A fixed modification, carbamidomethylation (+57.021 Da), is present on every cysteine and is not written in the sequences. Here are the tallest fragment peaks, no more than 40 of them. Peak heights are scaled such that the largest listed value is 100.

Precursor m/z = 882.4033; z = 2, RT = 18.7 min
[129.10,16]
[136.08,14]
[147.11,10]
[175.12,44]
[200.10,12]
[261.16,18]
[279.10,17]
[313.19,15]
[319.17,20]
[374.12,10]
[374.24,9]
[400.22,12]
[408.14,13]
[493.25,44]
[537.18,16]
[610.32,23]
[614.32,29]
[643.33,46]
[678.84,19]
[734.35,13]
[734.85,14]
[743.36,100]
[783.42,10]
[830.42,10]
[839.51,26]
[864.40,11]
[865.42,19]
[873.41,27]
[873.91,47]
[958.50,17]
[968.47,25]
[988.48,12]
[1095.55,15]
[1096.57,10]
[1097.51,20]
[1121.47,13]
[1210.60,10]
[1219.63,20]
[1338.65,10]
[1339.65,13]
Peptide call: YDEELEGERPHSFR
P(correct): 0.90
Competing matches: none
Molecular formula: C76H110N22O27 | Calculated monoisotopic mass: 1762.7911 Da | Precursor error: +0.6 ppm | Cleavages seen: 6 of 13 | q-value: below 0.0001 | Species: Homo sapiens
Labelled peaks:
- 743.36: y12^2
- 643.33: y5
- 175.12: y1
- 493.25: y8^2
- 614.32: y10^2
- 968.47: y8-NH3
- 1097.51: y9-NH3
- 678.84: y11^2
- 279.10: b2
- 537.18: b4
- 136.08: imm(Y)
- 734.85: y12-NH3^2
- 734.35: y12-H2O^2
- 1339.65: y11-NH3
- 408.14: b3
- 1121.47: b9
- 1210.60: y10-NH3
- 1338.65: y11-H2O
- 374.12: int DEE

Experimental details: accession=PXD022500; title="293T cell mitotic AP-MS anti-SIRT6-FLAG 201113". Organism of origin: Homo sapiens. Experimental condition: strain: HEK293T; material: cells; treatment: paclitaxel (mitotic arrest); time: mitosis; medium: DMEM with 10% fetal bovine serum; extract: anti-FLAG immunoprecipitation, in-gel digest. Protein cleavage by trypsin. Instrument used: Q Exactive HF. Fragmentation used: HCD.